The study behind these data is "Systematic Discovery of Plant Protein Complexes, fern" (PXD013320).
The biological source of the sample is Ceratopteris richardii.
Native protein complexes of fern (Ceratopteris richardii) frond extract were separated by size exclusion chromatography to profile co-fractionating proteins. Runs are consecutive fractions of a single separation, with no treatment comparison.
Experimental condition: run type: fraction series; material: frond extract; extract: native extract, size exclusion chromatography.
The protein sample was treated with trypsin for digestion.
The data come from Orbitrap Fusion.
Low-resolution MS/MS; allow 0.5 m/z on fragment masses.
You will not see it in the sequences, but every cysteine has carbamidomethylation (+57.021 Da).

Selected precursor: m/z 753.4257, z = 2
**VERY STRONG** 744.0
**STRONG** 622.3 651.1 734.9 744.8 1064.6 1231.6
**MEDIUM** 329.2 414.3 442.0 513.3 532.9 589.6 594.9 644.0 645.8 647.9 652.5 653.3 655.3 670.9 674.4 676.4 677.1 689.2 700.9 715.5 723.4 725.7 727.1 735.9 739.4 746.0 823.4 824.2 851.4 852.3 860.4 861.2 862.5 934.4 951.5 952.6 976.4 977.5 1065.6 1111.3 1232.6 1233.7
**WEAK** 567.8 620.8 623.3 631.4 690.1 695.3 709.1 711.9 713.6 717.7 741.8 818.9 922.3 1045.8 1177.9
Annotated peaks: 622.3 y5; 823.4 y7; 951.5 y8; 1064.6 y9; 532.9 y9++; 645.8 y11++; 329.2 b3; 1231.6 b11; 414.3 a4; 744.0 prec-H2O++; 623.3 y5 isotope; 952.6 y8 isotope; 1065.6 y9 isotope; 1232.6 b11 isotope
Plausible peptides:
- SQLLLQSNPIHQK - very strong
Mods: none
Chemical formula: C66H112N20O20
Monoisotopic mass: 1504.8362 Da
Precursor error: +0.4 ppm
Explained intensity: 35%
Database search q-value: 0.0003
Observed mass: 1504.837 Da
Stretches of unproven order: S1-Q2, S7-N8, P9-H11, Q12-K13